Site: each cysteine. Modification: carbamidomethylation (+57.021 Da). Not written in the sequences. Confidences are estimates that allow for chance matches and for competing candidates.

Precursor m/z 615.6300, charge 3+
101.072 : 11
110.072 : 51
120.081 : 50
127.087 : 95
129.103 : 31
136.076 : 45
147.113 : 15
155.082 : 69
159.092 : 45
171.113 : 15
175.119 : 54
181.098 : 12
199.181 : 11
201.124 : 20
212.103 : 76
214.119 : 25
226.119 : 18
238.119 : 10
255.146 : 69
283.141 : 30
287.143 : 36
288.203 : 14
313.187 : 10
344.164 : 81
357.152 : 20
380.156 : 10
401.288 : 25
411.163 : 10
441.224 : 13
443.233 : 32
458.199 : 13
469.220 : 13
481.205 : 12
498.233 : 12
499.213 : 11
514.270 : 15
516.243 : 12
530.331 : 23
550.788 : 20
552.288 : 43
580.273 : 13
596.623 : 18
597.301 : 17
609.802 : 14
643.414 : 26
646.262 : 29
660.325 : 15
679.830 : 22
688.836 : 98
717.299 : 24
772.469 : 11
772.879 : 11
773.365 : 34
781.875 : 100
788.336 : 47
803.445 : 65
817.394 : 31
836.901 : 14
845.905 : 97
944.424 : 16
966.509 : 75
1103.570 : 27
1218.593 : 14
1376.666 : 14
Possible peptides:
  GPGAWGTDHYCLELLR 0.99
Mods: only the fixed ones; Molecular formula: C82H121N23O24S; Theoretical neutral mass: 1843.8676 Da; Mass error: +0.3 ppm; Intensity explained: 67%; Backbone bonds with an ion: 15 of 15; Taxon: Homo sapiens; Precursor neutral mass: 1843.868 Da
Peak annotations: 110.07 is Imm-H | 127.09 is a2 | 136.08 is Imm-Y | 155.08 is b2 | 159.09 is Imm-W | 175.12 is y1 | 212.10 is b3 | 226.12 is int(PGA) | 255.15 is a4 | 283.14 is b4 | 288.20 is y2 | 401.29 is y3 | 411.16 is int(GTDH) | 441.22 is a5 | 469.22 is b5 | 530.33 is y4 | 552.29 is y8++ | 596.62 is y15+++ | 609.80 is y9++ | 643.41 is y5 | 660.33 is y10++ | 679.83 is y11-H2O++ | 688.84 is y11++ | 773.37 is y12-NH3++ | 781.88 is y12++ | 803.45 is y6 | 817.39 is y13++ | 836.90 is y14-H2O++ | 845.91 is y14++ | 966.51 is y7 | 1103.57 is y8 | 1218.59 is y9 | 1376.67 is y11

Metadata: The sample was sourced from Homo sapiens. The sample: material: kidney tissue; method: LC-MS/MS, Q Exactive HF. Spectra were acquired by HCD fragmentation.